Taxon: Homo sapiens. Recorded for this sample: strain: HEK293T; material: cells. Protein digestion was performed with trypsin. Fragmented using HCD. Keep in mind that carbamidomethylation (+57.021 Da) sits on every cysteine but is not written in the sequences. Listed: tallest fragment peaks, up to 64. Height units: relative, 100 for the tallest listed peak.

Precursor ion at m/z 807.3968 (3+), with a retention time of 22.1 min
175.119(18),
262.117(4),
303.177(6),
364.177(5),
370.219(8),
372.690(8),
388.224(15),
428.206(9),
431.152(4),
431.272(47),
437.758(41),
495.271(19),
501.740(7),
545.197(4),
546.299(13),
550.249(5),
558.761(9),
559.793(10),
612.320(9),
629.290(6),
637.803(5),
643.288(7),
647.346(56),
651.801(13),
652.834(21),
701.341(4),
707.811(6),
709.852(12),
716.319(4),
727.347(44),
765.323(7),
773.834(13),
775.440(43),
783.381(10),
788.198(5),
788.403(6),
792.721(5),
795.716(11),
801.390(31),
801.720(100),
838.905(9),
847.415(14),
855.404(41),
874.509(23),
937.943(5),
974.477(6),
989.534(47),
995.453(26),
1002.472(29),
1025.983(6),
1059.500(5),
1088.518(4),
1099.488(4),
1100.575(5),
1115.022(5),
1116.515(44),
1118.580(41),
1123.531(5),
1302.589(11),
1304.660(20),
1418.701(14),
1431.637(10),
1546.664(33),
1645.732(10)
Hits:
1) GGVRGGQDQFNWEDVKTDKQR (confidence 99%)
Error: +2.3 ppm | Intensity explained: 96% | Bonds covered: 15 of 20 | Organism: Homo sapiens | Measured neutral mass: 2419.169 Da | Residues whose order the peaks leave open: G1-R4, G5-Q7
Fragment matches: 175.119: y1, 262.117: internal-FN, 303.177: y2, 364.177: b8^2+, 370.219: b4, 388.224: y6^2+, 428.206: b9^2+, 431.152: internal-WED, 431.272: y3, 437.758: y7^2+, 495.271: y8^2+, 501.740: b10^2+, 545.197: internal-NWED, 546.299: y4, 550.249: b11-NH3^2+, 558.761: b11^2+, 559.793: y9^2+, 612.320: b7, 643.288: b12-NH3^2+, 647.346: y5, 651.801: b12^2+, 652.834: y10^2+, 701.341: y11-NH3^2+, 707.811: b13-NH3^2+, 709.852: y11^2+, 716.319: b13^2+, 727.347: b8, 765.323: b14-NH3^2+, 773.834: b14^2+, 775.440: y6, 783.381: y12^2+, 801.390: p-H2O^3+, 801.720: p-NH3^3+, 838.905: y13-NH3^2+, 847.415: y13^2+, 855.404: b9, 874.509: y7, 937.943: b17^2+, 974.477: a10, 989.534: y8, 995.453: b18^2+, 1002.472: b10, 1025.983: y17^2+, 1059.500: b19^2+, 1088.518: a11, 1099.488: b11-NH3, 1100.575: y9-H2O, 1115.022: b20-NH3^2+, 1116.515: b11, 1118.580: y9, 1123.531: b20^2+, 1302.589: b12, 1304.660: y10, 1418.701: y11, 1431.637: b13, 1546.664: b14, 1645.732: b15